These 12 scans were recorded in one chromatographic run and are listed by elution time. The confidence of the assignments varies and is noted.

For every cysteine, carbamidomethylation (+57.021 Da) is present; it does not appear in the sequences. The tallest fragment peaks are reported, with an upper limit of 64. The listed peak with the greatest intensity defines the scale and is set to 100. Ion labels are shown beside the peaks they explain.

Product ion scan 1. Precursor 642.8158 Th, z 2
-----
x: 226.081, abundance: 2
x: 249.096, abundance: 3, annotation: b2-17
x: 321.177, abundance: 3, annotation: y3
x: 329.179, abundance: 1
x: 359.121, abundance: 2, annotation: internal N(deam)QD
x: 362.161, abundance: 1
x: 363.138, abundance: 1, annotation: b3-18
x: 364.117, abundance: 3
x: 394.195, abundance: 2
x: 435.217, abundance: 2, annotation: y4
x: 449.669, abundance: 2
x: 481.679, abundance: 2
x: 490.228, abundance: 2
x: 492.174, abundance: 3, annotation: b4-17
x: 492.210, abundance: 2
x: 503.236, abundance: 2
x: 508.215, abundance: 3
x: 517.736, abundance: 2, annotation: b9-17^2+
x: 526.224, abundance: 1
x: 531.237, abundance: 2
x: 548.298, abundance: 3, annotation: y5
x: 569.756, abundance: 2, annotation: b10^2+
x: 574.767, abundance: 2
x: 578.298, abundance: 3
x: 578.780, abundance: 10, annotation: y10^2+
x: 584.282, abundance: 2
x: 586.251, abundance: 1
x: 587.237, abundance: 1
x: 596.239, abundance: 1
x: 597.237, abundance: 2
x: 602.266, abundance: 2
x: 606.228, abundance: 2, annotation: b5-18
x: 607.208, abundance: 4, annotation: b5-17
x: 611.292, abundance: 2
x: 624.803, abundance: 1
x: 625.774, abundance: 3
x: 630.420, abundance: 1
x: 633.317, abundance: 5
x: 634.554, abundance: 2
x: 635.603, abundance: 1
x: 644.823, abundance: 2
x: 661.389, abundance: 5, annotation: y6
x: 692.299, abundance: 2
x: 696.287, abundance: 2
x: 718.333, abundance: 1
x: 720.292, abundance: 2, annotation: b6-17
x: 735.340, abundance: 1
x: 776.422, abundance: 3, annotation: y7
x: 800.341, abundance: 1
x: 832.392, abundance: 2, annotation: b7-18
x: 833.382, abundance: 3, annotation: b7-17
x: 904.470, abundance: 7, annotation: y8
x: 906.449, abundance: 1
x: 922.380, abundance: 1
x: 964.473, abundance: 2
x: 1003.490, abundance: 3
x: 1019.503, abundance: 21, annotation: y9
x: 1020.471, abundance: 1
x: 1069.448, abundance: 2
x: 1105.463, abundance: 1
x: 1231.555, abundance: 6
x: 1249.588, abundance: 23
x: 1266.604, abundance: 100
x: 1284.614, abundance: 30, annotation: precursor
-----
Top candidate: QHN(deam)QDLINSSK
Chance of being right: 0.95
Competing matches: none close

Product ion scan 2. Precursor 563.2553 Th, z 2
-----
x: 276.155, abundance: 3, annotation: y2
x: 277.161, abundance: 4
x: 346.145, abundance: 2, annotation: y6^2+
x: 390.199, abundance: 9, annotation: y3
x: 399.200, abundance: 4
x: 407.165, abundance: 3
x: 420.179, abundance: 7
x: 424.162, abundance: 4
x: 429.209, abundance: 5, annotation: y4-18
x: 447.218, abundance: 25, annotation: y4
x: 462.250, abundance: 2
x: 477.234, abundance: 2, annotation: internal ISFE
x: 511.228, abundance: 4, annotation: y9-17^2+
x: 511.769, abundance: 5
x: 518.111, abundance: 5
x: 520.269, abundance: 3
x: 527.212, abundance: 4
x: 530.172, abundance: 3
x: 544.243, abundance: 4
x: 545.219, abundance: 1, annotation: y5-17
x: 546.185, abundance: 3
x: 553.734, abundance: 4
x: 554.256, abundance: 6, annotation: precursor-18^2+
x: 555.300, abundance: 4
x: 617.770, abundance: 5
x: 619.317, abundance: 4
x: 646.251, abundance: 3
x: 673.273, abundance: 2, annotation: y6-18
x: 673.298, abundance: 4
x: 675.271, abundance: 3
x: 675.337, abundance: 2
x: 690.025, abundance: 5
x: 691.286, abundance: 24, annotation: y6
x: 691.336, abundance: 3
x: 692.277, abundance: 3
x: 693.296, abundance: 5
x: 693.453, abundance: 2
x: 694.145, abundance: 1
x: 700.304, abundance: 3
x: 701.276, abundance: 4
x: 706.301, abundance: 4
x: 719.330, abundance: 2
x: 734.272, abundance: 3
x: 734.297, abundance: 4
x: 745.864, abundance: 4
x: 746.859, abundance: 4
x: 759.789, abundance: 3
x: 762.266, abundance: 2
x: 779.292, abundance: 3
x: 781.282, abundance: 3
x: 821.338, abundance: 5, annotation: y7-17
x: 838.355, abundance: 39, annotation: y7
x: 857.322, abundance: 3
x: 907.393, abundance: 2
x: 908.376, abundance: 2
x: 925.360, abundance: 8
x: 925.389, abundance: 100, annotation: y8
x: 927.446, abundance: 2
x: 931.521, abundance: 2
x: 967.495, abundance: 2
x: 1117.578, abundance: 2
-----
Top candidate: SISFEDGNEK
Chance of being right: 0.99
Competing matches: none close

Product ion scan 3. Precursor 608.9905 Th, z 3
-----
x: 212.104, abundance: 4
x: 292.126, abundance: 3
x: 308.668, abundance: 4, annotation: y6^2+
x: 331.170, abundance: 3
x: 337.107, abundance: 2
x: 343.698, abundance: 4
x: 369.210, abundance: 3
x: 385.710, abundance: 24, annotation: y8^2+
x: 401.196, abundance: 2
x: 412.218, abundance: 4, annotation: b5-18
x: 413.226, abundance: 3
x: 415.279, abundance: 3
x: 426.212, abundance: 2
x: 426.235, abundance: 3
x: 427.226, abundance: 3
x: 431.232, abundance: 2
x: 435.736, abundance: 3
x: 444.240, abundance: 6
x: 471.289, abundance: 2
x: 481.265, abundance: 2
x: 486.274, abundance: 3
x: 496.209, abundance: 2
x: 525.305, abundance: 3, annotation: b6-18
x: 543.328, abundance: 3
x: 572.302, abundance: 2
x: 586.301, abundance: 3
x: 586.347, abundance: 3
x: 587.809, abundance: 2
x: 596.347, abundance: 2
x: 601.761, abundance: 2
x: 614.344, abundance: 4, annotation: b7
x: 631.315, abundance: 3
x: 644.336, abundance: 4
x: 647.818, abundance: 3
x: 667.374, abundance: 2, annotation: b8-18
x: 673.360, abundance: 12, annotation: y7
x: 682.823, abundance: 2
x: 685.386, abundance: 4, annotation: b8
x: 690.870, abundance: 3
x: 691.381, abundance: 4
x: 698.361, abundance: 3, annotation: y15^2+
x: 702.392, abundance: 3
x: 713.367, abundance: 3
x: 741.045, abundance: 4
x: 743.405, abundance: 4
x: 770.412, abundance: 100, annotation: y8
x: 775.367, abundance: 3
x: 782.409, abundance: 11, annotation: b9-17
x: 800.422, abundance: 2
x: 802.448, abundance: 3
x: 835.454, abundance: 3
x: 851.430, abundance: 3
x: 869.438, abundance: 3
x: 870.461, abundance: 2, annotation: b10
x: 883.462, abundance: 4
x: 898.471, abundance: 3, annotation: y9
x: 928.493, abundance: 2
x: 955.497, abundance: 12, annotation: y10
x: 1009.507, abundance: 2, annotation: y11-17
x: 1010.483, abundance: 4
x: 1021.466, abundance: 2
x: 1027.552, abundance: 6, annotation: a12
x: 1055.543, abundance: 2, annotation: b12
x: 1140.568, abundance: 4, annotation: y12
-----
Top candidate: VSGVSIAANAGQPGSAST(-h2o)IR
Chance of being right: 0.15
Competing matches: VSGVSIAANAGQPGSAS(-h2o)TIR 0.10; VSGVSIAANAGQPGS(-h2o)ASTIR 0.10; anything else 0.65
Same sequence; the site is what is uncertain.

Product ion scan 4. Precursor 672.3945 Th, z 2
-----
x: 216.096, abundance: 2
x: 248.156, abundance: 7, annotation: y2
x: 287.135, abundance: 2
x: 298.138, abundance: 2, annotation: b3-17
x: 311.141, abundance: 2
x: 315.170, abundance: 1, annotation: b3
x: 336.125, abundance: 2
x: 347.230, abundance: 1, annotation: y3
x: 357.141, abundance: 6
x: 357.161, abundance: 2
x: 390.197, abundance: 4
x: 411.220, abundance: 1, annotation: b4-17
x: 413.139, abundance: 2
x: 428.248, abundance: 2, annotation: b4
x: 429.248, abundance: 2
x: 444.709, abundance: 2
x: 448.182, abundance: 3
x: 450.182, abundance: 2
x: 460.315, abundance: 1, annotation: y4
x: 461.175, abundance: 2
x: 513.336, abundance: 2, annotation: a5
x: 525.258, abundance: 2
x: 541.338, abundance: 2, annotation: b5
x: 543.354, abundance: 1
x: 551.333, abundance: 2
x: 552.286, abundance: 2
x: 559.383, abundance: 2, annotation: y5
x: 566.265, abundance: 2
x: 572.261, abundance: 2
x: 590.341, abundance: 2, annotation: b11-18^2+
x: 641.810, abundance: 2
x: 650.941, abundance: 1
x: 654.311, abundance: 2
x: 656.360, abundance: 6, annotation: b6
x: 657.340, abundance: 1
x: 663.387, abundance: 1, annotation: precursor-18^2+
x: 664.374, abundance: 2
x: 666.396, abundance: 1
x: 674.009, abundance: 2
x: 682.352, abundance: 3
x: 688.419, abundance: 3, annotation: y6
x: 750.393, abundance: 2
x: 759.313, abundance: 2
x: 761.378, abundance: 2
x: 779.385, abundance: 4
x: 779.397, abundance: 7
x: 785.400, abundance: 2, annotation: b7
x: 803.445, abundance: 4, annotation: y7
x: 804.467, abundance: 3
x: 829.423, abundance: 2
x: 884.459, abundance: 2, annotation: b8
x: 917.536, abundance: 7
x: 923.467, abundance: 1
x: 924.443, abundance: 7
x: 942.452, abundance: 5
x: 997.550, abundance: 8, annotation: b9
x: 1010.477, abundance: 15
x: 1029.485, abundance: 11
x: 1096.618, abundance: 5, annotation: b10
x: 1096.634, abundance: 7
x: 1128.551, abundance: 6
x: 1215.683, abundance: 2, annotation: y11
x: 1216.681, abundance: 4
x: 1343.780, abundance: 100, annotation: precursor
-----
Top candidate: KGEILN(deam)EVIVTK
Chance of being right: 0.99
Competing matches: none close

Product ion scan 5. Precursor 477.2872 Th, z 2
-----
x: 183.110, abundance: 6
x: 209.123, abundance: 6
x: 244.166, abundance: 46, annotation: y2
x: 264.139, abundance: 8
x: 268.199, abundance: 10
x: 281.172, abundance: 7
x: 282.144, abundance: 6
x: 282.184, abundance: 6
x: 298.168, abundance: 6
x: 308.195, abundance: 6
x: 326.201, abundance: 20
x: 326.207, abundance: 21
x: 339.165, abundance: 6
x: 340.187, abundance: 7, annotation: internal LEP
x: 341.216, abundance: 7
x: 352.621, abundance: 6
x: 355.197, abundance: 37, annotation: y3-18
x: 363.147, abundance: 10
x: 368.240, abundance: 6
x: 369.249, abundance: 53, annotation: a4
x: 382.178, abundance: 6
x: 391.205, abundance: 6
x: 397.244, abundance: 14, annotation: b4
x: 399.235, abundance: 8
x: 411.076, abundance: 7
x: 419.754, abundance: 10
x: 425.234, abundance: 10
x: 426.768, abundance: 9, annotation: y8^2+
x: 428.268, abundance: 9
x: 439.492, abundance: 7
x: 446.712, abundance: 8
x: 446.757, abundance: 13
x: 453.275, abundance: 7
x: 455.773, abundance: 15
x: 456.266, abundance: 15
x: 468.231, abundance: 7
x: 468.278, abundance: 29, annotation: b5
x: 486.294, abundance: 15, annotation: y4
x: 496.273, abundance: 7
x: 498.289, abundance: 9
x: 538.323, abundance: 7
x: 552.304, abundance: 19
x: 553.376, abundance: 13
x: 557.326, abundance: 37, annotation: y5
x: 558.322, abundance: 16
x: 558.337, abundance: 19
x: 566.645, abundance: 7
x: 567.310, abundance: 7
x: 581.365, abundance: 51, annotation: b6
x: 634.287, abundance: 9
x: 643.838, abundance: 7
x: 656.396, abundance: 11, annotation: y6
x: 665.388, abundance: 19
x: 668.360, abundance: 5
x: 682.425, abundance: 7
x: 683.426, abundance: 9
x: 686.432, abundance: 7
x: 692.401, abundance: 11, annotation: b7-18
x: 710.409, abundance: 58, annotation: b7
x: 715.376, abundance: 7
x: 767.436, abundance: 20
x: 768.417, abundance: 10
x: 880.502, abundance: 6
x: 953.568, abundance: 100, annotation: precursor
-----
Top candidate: TIT(-h2o)VALEPK
Chance of being right: 0.35
Competing matches: T(-h2o)ITVALEPK 0.25; T(-h2o)LTVALEPK 0.25

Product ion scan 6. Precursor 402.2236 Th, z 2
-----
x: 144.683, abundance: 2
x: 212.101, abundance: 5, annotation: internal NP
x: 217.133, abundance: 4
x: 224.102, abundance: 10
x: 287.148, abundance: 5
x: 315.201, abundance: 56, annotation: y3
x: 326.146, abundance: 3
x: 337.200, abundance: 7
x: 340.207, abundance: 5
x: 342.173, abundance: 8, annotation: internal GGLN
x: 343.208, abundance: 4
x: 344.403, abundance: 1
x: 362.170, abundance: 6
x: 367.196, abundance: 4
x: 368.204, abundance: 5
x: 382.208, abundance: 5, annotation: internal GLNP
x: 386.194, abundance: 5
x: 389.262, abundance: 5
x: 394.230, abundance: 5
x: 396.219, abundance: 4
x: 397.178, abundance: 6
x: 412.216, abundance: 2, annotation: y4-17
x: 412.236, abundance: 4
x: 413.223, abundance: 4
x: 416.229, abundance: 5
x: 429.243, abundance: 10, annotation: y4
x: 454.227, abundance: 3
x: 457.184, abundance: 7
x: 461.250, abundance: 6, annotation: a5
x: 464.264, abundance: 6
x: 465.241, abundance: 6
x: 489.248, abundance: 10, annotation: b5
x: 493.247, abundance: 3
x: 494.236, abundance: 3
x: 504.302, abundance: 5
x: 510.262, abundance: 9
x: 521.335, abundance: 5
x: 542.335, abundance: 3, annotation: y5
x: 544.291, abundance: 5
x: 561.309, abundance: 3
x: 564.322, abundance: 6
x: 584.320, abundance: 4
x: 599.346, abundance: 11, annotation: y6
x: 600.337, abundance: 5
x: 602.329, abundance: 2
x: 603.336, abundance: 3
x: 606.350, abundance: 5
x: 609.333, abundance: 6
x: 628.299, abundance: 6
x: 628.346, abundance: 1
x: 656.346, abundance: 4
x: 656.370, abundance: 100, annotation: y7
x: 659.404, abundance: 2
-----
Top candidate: FGGLNPAK
Chance of being right: 0.99
Competing matches: none close

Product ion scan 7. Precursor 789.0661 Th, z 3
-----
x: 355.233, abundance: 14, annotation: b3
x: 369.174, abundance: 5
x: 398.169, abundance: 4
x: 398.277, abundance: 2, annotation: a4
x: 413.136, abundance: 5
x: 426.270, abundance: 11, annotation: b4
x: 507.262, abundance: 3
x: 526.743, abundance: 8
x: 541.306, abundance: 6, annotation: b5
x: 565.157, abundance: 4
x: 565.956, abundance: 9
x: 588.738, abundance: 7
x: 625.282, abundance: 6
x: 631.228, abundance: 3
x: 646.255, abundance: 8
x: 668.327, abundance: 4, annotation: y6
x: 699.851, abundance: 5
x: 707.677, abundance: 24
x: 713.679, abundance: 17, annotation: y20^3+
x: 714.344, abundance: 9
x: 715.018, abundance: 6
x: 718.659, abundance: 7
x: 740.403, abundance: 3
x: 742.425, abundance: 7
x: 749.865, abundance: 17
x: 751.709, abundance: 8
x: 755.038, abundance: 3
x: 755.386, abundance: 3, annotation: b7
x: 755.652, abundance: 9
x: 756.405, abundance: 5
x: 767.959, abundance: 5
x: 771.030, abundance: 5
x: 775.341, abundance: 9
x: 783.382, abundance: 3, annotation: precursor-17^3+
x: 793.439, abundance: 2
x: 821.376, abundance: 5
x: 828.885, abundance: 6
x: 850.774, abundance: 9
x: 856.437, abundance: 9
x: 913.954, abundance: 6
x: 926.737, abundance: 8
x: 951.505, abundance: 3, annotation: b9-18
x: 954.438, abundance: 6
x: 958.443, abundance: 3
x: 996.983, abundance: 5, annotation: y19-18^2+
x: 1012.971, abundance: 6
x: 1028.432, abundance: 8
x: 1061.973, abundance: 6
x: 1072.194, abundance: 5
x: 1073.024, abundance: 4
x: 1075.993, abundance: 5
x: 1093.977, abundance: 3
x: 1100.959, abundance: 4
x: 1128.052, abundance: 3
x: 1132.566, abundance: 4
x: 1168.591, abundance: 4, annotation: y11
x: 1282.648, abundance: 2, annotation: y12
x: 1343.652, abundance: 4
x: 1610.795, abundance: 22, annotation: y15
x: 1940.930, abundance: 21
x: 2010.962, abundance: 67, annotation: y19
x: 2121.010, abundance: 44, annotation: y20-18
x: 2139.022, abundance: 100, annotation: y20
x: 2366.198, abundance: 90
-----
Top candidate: LLQADDVITNNGKTVN(deam)GVDYSK
Chance of being right: 0.45
Competing matches: anything else 0.55

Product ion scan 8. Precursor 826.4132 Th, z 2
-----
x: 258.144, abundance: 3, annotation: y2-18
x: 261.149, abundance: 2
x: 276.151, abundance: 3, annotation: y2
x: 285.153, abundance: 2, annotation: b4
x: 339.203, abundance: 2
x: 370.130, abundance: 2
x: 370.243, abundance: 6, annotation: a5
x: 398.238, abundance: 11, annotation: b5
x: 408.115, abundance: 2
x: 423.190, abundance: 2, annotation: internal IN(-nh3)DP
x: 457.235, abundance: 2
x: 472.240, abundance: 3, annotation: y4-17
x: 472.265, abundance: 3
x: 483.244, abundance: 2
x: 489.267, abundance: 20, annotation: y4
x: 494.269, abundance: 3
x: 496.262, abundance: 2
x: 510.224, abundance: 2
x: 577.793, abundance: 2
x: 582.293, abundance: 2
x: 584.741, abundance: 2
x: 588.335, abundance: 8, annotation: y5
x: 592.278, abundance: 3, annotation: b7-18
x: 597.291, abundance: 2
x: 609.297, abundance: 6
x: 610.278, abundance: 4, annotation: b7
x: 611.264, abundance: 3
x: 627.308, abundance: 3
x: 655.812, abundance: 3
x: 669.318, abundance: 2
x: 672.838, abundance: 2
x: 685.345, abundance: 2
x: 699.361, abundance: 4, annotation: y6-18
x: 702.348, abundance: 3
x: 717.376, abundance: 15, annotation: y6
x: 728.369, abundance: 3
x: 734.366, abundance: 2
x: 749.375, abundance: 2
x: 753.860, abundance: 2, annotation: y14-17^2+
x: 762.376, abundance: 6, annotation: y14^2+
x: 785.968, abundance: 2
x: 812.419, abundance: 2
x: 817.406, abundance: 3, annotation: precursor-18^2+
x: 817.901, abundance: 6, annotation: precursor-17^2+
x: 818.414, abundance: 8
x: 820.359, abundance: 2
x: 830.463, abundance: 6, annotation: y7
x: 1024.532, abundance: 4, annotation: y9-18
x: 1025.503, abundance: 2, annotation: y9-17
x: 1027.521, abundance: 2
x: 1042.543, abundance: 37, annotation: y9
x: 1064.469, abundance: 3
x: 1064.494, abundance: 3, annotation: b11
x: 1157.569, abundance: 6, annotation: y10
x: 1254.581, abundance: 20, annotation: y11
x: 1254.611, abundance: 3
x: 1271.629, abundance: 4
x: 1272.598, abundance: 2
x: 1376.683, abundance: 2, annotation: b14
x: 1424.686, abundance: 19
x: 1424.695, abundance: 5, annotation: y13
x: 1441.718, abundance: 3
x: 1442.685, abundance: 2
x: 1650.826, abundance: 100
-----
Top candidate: GAVGIN(-nh3)DPDIEVNVEK
Chance of being right: 0.75
Competing matches: anything else 0.25

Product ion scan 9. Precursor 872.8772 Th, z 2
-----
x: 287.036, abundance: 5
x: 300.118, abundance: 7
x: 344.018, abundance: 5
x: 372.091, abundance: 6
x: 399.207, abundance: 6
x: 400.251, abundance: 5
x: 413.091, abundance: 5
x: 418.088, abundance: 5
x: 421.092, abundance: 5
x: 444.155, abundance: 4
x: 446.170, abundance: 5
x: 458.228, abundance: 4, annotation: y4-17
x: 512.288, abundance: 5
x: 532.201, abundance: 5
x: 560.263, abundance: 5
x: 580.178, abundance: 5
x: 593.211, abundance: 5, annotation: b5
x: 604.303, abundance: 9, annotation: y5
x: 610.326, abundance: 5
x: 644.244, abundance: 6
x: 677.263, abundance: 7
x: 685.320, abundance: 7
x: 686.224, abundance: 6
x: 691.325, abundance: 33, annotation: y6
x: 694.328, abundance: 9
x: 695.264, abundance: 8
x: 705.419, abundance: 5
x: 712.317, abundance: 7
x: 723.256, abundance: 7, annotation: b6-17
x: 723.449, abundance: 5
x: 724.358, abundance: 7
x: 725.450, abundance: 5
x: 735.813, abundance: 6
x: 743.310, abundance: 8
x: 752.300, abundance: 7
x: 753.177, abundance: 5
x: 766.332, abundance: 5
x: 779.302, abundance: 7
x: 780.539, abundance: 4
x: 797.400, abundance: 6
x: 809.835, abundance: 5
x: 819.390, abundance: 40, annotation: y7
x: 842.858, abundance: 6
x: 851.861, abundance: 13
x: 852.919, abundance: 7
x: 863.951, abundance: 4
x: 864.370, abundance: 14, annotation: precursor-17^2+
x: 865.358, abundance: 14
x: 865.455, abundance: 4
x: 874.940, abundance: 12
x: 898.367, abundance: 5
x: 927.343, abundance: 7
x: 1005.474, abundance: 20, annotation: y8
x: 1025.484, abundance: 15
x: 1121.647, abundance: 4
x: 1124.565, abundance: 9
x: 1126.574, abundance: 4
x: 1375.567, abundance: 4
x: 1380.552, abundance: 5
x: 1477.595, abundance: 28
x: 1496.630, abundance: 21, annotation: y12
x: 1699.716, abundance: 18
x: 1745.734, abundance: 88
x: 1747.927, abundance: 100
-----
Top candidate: FTN(deam)DNFWQSEDNVK
Chance of being right: 0.65
Competing matches: FTNDN(deam)FWQSEDNVK 0.25
Same sequence; the site is what is uncertain.

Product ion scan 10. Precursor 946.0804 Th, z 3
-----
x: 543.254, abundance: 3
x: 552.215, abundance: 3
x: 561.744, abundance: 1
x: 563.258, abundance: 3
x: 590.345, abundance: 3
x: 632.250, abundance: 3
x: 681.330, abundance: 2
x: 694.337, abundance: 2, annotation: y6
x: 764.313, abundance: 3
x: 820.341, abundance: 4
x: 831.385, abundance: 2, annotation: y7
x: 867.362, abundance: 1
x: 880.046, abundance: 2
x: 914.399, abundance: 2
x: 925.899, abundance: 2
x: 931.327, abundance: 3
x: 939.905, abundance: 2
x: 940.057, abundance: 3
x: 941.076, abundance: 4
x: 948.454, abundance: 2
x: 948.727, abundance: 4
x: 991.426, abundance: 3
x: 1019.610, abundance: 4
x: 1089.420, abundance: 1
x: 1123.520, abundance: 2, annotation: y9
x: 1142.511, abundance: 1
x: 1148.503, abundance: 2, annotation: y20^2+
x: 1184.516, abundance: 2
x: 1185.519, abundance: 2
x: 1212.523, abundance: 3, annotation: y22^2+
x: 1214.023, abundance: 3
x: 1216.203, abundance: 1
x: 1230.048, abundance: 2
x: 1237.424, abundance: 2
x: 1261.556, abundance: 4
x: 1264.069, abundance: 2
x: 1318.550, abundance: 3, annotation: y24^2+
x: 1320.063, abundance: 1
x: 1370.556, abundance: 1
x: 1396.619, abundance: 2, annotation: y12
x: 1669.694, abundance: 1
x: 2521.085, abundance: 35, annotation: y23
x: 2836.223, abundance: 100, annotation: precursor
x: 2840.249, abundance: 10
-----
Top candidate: VTDPGATDVNLDGFSSVYEHPEYSAK, carrying a calcium ion in place of two protons (+37.947 Da) at an undetermined site
Chance of being right: 0.40
Competing matches: anything else 0.60

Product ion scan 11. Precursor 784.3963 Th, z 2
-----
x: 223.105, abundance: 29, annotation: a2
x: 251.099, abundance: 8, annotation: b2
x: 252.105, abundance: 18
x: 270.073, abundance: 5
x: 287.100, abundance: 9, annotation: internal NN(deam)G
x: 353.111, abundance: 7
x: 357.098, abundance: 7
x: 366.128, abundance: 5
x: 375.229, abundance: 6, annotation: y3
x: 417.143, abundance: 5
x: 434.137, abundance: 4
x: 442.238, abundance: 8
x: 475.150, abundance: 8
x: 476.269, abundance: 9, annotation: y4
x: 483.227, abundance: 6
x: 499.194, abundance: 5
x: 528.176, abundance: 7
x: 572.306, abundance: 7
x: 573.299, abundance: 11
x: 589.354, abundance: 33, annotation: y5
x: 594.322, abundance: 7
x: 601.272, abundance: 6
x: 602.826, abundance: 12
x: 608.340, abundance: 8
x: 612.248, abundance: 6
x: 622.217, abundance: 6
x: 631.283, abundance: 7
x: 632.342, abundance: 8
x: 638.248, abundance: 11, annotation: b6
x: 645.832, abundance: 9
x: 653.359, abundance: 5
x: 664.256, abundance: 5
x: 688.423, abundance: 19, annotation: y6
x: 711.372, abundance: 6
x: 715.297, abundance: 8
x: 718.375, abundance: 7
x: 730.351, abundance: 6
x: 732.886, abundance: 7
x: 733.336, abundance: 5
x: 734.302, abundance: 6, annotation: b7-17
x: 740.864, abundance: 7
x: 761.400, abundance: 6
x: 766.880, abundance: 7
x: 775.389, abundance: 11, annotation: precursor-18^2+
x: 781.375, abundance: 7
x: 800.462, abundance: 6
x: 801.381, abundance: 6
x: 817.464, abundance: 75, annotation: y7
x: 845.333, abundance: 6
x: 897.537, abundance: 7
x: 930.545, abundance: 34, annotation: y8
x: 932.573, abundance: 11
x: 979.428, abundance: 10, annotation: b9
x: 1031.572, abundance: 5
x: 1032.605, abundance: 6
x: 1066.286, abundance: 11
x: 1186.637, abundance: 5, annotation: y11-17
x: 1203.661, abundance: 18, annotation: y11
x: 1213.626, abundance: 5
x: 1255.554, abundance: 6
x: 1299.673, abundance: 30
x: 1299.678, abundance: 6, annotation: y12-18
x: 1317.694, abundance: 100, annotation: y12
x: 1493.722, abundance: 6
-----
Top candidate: SYNN(deam)GTIEVLTDLK
Chance of being right: 0.70
Competing matches: SYN(deam)NGTIEVLTDLK 0.25
Same sequence; the site is what is uncertain.

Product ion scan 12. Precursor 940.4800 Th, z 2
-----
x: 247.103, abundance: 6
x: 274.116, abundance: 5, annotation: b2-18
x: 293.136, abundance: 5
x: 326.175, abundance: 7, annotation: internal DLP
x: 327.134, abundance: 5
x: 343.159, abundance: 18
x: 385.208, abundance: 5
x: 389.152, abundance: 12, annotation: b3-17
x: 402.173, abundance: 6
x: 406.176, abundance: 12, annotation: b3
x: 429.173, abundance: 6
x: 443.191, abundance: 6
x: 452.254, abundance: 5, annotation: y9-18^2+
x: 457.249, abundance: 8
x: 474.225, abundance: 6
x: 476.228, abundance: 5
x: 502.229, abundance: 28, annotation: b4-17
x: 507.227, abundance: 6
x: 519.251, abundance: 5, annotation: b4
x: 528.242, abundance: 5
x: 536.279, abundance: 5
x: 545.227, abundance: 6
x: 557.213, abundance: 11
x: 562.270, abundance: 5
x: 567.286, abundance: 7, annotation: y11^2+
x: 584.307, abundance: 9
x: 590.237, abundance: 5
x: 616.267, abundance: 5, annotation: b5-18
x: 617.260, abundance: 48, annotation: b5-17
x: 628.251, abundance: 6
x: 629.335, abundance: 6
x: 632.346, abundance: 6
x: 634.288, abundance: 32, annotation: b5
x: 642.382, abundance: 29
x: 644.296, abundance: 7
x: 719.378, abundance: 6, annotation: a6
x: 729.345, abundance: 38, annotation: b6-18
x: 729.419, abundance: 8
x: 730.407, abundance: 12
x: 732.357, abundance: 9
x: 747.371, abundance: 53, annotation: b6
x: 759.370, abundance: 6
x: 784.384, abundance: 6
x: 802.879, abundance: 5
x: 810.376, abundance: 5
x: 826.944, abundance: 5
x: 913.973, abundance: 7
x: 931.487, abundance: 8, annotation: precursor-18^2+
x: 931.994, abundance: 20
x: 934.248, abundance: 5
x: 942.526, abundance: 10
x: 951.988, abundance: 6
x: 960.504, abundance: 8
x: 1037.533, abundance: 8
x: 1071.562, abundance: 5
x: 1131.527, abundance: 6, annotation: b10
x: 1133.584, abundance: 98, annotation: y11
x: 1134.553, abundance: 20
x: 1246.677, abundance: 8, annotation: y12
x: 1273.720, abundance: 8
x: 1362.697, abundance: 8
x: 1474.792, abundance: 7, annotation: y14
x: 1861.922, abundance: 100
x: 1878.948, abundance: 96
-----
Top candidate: QYNLDLPN(deam)TAGDILFGK
Chance of being right: 0.35
Competing matches: anything else 0.65

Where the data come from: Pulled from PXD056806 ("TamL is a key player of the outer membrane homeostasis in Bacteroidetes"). The specimen is from Flavobacterium johnsoniae. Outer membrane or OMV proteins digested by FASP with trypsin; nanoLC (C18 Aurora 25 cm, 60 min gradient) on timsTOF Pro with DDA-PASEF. Sample conditions: medium: CYE medium. The enzyme used for digestion was trypsin. Instrument = timsTOF Pro.